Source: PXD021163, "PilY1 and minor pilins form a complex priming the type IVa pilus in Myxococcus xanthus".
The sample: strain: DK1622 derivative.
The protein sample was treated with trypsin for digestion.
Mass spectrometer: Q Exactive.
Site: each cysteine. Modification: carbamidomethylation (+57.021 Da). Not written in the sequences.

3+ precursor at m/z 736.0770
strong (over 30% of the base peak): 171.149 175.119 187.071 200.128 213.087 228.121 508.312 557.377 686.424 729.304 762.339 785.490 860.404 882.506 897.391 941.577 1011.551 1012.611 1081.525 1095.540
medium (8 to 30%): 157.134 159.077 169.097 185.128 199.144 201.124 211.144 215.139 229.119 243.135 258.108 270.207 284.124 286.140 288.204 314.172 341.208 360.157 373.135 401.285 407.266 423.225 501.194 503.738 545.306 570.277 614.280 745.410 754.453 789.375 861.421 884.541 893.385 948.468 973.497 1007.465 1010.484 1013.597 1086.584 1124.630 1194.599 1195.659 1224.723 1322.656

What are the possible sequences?
VVDPDPLPDFVAGVVEGVLLR (99%)

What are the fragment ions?
785.490: y7+; 557.377: y5+; 941.577: y9+; 686.424: y6+; 1012.611: y10+; 175.119: y1+; 1095.540: b10+; 171.149: a2+; 314.172: b3+; 948.468: b9+; 199.144: b2+; 884.541: y8+; 1322.656: b13+; 423.225: int PDPL; 360.157: int PDF; 288.204: y2+; 1194.599: b11+; 401.285: y3+; 286.140: int VEG

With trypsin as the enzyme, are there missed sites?
None present.

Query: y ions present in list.
y1, y2, y3, y5, y6, y7, y8, y9 and y10.